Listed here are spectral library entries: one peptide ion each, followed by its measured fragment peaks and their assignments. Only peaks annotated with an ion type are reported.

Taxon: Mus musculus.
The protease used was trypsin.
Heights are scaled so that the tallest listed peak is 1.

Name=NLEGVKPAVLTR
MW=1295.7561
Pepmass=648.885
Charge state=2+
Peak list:
102.055   0.059 = immonium E
175.119   0.144 = y_1
200.139   0.886 = a_2
211.108   0.039 = b_2-NH3
228.134   0.383 = b_2
268.167   0.031 = int(PAV)
340.152   0.034 = b_3-NH3
357.177   0.132 = b_3
389.253   0.039 = y_3
392.754   0.068 = y_7²⁺
397.172   0.050 = b_4-NH3
414.194   0.165 = b_4
470.801   0.107 = y_9²⁺
485.271   0.059 = a_5
513.263   0.060 = b_5
526.316   0.112 = y_10-H2O²⁺
535.322   0.215 = y_10²⁺
559.362   0.033 = y_5
591.864   0.130 = y_11²⁺
639.883   0.038 = parent-H2O²⁺
640.376   0.145 = parent-NH3²⁺
656.409   1.000 = y_6
784.504   0.429 = y_7
883.574   0.093 = y_8
940.593   0.478 = y_9
1069.646   0.366 = y_10
ID confidence: very strong

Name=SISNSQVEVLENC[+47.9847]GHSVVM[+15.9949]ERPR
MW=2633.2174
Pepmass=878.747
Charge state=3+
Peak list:
173.128   1.000 = a_2
175.118   0.049 = y_1
201.123   0.263 = b_2
202.082   0.094 = int(SN)
216.098   0.036 = int(SQ)
270.146   0.026 = b_3-H2O
272.171   0.140 = y_2
288.155   0.042 = b_3
289.113   0.045 = int(SNS)
352.677   0.051 = y_5²⁺
402.206   0.045 = b_4
417.171   0.030 = int(SNSQ)
428.273   0.048 = y_3
444.208   0.026 = int(SQVE)
489.228   0.028 = b_5
495.268   0.051 = y_8²⁺
557.315   0.051 = y_4
560.304   0.037 = y_10-CH4SO²⁺
563.789   0.041 = y_9²⁺
592.306   0.115 = y_10²⁺
640.354   0.075 = y_5-CH4SO
667.795   0.026 = y_11²⁺
704.351   0.111 = y_5
724.822   0.032 = y_12²⁺
739.423   0.056 = y_6-CH4SO
789.342   0.052 = y_13²⁺
803.417   0.136 = y_6
813.883   0.030 = y_14-CH4SO²⁺
845.887   0.079 = y_14²⁺
895.418   0.071 = y_15²⁺
902.490   0.053 = y_7
925.515   0.033 = y_8-CH4SO
927.940   0.037 = y_16-CH4SO²⁺
950.939   0.056 = y_16-H2O²⁺
959.941   0.107 = y_16²⁺
977.475   0.035 = y_17-CH4SO²⁺
989.519   0.128 = y_8
1009.475   0.097 = y_17²⁺
1064.993   0.035 = y_18-NH3²⁺
1073.495   0.040 = y_18²⁺
1085.016   0.039 = y_19-CH4SO²⁺
1108.495   0.026 = y_19-NH3²⁺
1117.025   0.049 = y_19²⁺
1165.533   0.025 = y_20-NH3²⁺
1174.036   0.037 = y_20²⁺
1183.590   0.027 = y_10
1208.537   0.034 = y_21-H2O²⁺
1209.049   0.056 = y_21-NH3²⁺
1217.561   0.135 = y_21²⁺
1334.590   0.031 = y_11
1448.620   0.033 = y_12
1577.664   0.031 = y_13
ID confidence: strong

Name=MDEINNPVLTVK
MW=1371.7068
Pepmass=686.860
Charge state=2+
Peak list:
102.055   0.466 = immonium E
104.053   0.429 = immonium M
129.102   0.612 = y_1-H2O
130.086   0.186 = y_1-NH3
147.113   0.418 = y_1
219.079   0.280 = a_2
246.181   0.149 = y_2
247.075   1.000 = b_2
347.229   0.373 = y_3
376.116   0.935 = b_3
460.314   0.283 = y_4
656.432   0.793 = y_6
770.477   0.324 = y_7
884.521   0.882 = y_8
997.610   0.296 = y_9
1126.645   0.142 = y_10
1241.674   0.210 = y_11
ID confidence: very strong